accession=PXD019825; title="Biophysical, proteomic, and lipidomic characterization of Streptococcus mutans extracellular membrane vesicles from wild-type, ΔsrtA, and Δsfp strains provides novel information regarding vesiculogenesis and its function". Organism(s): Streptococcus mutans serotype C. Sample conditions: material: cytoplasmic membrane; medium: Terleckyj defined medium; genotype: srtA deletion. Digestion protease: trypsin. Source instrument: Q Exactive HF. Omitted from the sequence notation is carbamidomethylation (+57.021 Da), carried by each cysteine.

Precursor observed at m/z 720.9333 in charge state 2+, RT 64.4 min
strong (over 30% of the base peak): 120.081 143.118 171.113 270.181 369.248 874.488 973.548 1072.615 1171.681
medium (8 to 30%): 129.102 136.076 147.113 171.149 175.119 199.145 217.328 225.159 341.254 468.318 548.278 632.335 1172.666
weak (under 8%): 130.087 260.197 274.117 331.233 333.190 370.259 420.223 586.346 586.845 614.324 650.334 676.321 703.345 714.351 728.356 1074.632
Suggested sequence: GIVVVVNKWDAIK (confidence 99%)
Mods: none | Mass error: +1.4 ppm | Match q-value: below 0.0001 | Source protein: GTPase Der (der, Q8DS90) | Organism: Streptococcus mutans | Neutral mass: 1439.852 Da
Peak identities: 129.102: y1-H2O | 130.087: y1-NH3 | 143.118: a2 | 147.113: y1 | 171.113: b2 | 171.149: internal VV-CO | 199.145: internal VV | 260.197: y2 | 270.181: b3 | 331.233: y3 | 341.254: a4 | 369.248: b4 | 468.318: b5 | 586.346: y10²⁺ | 586.845: y10²⁺ M+1 | 614.324: y5-H2O | 632.335: y5 | 973.548: y8 | 1072.615: y9 | 1171.681: y10